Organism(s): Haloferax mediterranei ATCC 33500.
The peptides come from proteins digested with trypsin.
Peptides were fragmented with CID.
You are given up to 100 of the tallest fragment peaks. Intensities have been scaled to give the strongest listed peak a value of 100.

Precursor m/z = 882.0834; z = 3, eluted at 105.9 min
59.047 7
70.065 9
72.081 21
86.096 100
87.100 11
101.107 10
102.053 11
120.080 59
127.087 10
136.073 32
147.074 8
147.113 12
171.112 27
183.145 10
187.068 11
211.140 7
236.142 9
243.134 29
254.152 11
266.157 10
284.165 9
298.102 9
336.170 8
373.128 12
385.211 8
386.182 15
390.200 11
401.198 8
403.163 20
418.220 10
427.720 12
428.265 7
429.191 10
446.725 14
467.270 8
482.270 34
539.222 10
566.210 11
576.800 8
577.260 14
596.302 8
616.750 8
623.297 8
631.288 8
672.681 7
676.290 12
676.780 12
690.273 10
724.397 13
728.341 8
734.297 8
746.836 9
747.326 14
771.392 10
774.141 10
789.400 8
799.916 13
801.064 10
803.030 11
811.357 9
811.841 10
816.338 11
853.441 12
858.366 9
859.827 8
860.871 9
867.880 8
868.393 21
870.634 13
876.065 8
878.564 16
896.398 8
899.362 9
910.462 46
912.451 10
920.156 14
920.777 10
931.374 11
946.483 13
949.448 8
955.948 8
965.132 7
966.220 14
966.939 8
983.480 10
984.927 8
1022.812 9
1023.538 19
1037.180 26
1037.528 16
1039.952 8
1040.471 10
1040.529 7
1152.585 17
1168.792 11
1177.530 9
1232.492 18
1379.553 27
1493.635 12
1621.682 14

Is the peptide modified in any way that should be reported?
Yes, as follows: cyclisation to pyroglutamate on the N-terminus.

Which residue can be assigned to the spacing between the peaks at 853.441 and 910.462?
Peak-to-peak difference 57.021; matches glycine (G), residue mass 57.021.

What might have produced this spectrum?
* (-17.03)-QQYYIDHDWFLELGEELPTHK, probability 0.99

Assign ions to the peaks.
70.065 immonium P, 86.096 immonium L/I, 87.100 immonium L/I M+1, 101.107 immonium K, 102.053 immonium E, 120.080 immonium F, 136.073 immonium Y, 147.113 y1, 390.200 internal-FLE, 403.163 b3, 418.220 y7-H2O²⁺, 446.725 y8-H2O²⁺, 482.270 y4, 576.800 y10²⁺, 616.750 b9²⁺, 724.397 y6, 746.836 b11²⁺, 799.916 y13²⁺, 811.357 b12²⁺, 853.441 y7, 867.880 b13²⁺, 876.065 prec-H2O³⁺, 896.398 b14²⁺, 910.462 y8, 983.480 y16²⁺, 1023.538 y9, 1152.585 y10, 1232.492 b9, 1379.553 b10, 1621.682 b12